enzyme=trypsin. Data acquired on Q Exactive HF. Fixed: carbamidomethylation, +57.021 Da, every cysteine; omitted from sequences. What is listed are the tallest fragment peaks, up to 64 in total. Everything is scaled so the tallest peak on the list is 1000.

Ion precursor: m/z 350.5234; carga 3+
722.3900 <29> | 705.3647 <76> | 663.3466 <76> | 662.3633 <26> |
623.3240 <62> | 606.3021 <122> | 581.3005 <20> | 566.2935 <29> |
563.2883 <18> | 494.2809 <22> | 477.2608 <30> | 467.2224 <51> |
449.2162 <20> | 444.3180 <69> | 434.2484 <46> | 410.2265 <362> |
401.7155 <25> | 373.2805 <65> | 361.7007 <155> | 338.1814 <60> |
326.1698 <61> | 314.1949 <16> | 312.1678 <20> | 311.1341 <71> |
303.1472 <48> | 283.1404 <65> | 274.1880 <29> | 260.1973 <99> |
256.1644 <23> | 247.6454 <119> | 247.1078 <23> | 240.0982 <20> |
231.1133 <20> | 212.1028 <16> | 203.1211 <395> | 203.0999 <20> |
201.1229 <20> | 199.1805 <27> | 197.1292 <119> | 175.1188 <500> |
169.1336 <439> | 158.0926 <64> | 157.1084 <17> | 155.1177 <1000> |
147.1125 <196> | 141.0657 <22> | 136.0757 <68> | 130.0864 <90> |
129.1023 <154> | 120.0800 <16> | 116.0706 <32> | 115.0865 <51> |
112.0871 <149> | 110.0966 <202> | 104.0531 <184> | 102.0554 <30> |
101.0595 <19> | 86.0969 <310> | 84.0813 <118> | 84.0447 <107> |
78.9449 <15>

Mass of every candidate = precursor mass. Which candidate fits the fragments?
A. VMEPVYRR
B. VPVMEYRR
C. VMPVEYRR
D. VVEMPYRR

Select C (VMPVEYRR).

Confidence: secure, 99%
Fragment ions:
175.1188  y1
494.2809  y3
247.6454  y3^2
623.3240  y4
312.1678  y4^2
722.3900  y5
361.7007  y5^2
410.2265  y6^2
231.1133  b2
157.1084  y1-H2O
158.0926  y1-NH3
314.1949  y2-NH3
477.2608  y3-NH3
606.3021  y4-NH3
705.3647  y5-NH3
401.7155  y6-NH3^2
203.1211  a2
326.1698  int PVE
449.2162  int EYR
84.0447  imm E-H2O
102.0554  imm E
104.0531  imm M
112.0871  imm R-NH3
136.0757  imm Y